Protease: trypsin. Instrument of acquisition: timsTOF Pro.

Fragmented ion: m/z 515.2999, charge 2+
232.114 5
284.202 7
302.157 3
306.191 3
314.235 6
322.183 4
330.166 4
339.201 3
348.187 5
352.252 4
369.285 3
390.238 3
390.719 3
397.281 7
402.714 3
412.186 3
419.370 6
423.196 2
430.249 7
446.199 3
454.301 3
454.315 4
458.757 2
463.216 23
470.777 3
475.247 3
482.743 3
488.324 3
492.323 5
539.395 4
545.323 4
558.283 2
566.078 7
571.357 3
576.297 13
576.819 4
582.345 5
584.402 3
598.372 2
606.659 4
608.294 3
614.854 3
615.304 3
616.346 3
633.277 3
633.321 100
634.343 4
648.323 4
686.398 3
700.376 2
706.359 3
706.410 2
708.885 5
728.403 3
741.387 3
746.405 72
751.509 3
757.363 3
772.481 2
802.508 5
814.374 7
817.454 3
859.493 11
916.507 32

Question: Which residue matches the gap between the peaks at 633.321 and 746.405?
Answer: Measured gap 113.084 versus residue mass 113.084: a match to leucine or isoleucine (L/I).

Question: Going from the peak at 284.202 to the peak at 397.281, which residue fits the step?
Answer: Observed difference: 113.079. Matching residue: leucine or isoleucine (L/I). Residue mass: 113.084.

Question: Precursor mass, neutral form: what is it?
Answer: It is 1028.585 Da, since (m/z − 1.00728) × 2 gives that value.

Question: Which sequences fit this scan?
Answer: IGIIGLN[Deamidated]GSGK (99%)

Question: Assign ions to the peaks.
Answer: y5++ 232.11, b3 284.20, y4 348.19, a4 369.29, b4 397.28, y9++ 430.25, b5 454.30, y10++ 458.76, y5 463.22, y6-H2O 558.28, y6 576.30, y7-H2O 615.30, y7 633.32, y8-H2O 728.40, y8 746.41, y9 859.49, y10 916.51

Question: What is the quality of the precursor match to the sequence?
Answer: Computed m/z 515.3006, giving -1.3 ppm error.

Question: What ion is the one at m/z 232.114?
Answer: The m/z 232.114 peak is y5++, meaning the last 5 residues (NGSGK), charge 2+.

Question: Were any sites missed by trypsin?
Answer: No missed cleavages.

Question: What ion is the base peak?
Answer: At m/z 633.321 the ion is y7, which denotes the last 7 residues (GLNGSGK), charge 1+.